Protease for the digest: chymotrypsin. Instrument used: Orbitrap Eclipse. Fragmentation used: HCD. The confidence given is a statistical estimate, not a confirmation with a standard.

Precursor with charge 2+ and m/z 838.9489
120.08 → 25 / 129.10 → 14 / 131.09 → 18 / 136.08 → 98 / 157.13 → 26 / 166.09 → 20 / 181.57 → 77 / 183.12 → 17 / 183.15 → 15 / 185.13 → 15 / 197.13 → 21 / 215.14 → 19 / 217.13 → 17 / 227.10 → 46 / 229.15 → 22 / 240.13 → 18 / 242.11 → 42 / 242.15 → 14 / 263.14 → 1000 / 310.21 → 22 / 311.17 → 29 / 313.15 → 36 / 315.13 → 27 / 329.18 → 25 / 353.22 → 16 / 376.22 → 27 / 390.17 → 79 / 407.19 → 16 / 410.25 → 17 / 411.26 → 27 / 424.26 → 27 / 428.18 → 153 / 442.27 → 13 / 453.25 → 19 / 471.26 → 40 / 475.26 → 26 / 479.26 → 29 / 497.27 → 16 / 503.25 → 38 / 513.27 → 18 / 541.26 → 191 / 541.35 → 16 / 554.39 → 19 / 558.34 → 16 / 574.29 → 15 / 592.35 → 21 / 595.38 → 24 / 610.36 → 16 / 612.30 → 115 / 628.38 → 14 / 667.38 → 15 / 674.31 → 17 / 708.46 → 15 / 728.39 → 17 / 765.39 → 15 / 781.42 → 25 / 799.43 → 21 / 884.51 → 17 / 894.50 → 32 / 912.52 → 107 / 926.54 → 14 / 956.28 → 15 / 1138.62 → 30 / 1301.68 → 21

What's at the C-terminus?
Phenylalanine, F.

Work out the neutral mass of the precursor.
The expression (m/z − 1.00728) × 2 evaluates to 1675.883 Da.

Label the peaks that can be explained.
y2 = 263.14 | b10 = 912.52 | immonium Y = 136.08 | internal PEY = 390.17 | internal PE = 227.10 | internal LPEY = 503.25 | b10-H2O = 894.50 | b12 = 1138.62 | b4-H2O = 311.17 | y3 = 376.22 | b5-H2O = 424.26 | a2 = 157.13 | immonium F = 120.08 | b9-H2O = 781.42 | b4 = 329.18 | b9 = 799.43 | b13 = 1301.68 | y1 = 166.09 | b7-H2O = 610.36 | b2 = 185.13 | b8-H2O = 667.38 | y6 = 765.39 | b3 = 242.15 | b7 = 628.38 | b5 = 442.27

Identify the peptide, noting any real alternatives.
{"ALGSISVGNLPEYLPF": "99%"}